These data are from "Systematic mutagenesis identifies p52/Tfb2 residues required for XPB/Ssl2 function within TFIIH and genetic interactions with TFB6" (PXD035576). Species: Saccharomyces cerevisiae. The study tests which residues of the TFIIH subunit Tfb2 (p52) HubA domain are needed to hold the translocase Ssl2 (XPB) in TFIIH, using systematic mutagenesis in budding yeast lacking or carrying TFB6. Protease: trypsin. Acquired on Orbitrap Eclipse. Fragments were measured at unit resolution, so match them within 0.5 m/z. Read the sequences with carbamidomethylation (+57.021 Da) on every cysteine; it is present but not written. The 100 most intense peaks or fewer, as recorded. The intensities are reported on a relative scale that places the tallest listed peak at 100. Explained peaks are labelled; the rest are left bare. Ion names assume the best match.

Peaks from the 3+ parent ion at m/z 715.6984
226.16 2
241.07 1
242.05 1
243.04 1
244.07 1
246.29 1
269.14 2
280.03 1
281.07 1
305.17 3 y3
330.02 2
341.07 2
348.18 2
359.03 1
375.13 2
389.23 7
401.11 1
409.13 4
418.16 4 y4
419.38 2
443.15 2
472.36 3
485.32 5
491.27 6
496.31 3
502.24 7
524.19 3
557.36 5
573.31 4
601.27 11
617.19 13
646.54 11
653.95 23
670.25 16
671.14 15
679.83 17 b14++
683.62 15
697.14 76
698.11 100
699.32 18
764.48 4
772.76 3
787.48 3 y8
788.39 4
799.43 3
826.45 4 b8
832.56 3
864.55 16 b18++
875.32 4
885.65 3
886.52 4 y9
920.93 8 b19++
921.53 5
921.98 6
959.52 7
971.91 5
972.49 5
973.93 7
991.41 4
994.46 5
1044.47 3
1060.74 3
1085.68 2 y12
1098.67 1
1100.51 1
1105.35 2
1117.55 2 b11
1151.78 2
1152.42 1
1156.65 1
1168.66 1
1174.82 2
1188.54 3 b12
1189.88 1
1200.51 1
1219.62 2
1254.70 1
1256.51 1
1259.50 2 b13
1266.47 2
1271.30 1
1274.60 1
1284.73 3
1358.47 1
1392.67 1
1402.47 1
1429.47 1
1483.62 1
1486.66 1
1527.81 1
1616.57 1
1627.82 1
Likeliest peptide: SINPDEAVAYGAAVQGAILTGQ
Reliability: 90%
Modified residues: none | Chemical formula: C93H149N25O33 | Share of listed intensity explained: 13% | Bond coverage: 8 of 21 | Measured neutral mass: 2144.073 Da | Cleavage: one end was not made by the enzyme